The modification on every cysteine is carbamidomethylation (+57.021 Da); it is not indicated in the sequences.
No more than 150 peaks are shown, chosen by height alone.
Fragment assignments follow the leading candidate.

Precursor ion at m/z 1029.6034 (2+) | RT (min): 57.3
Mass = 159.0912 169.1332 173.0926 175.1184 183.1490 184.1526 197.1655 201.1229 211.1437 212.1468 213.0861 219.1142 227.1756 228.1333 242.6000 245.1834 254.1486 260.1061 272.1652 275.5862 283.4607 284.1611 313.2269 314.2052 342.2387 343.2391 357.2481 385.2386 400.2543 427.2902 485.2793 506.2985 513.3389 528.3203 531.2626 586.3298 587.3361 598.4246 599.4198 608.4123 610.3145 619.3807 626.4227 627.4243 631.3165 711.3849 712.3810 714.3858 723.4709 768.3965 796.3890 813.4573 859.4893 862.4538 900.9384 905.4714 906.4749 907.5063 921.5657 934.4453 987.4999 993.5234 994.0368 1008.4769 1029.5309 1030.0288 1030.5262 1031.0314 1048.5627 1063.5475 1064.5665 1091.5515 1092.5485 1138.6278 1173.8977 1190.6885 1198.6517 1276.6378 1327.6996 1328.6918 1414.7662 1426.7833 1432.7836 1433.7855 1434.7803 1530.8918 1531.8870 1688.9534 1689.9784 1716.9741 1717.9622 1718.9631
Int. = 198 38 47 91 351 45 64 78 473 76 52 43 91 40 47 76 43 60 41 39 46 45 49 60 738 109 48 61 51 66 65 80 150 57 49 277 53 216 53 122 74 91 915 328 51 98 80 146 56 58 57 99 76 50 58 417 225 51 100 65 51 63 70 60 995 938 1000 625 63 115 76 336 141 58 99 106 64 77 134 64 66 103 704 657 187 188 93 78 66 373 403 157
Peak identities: 245.1834: y2, 342.2387: y3, 528.3203: y4, 1432.7836: y14, 400.2543: b4, 513.3389: b5, 626.4227: b6, 723.4709: b7, 921.5657: b9, 1530.8918: b16, 1716.9741: b17, 907.5063: b18++, 227.1756: y2-H2O, 796.3890: y8-H2O, 1414.7662: y14-H2O, 608.4123: b6-H2O, 598.4246: a6, 183.1490: int(LP-CO), 201.1229: int(SL), 211.1437: int(LP), 228.1333: int(LGG), 314.2052: int(SLL), 427.2902: int(SLLL), 506.2985: int(PPTPI), 619.3807: int(PPTPIL), 159.0912: Imm-W, 184.1526: int(LP-CO) isotope, 212.1468: int(LP) isotope, 343.2391: y3 isotope, 627.4243: b6 isotope, 1433.7855: y14 isotope, 1434.7803: y14 2nd isotope, 1531.8870: b16 isotope
Call: KASLLLPPTPILGGGDWPLL
Confidence: 0.90
Other candidates: nothing close
Mods: none; Formula: C99H160N22O25; Calculated monoisotopic mass: 2057.1925 Da; Precursor mass error: -0.1 ppm; Share of listed intensity explained: 44%; Cleavages seen: 8 of 19; Residues the ladder does not order: K1-L4, P8-T9, P10-D16

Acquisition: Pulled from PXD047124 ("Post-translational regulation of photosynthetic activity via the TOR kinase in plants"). The sample analysed here came from Nicotiana benthamiana. Experimental condition: material: leaf; treatment: AZD-8055 (TOR inhibitor); dose: 10 µM. Digestion of the proteins employed trypsin. Mass spectrometer Q Exactive, fragmentation HCD.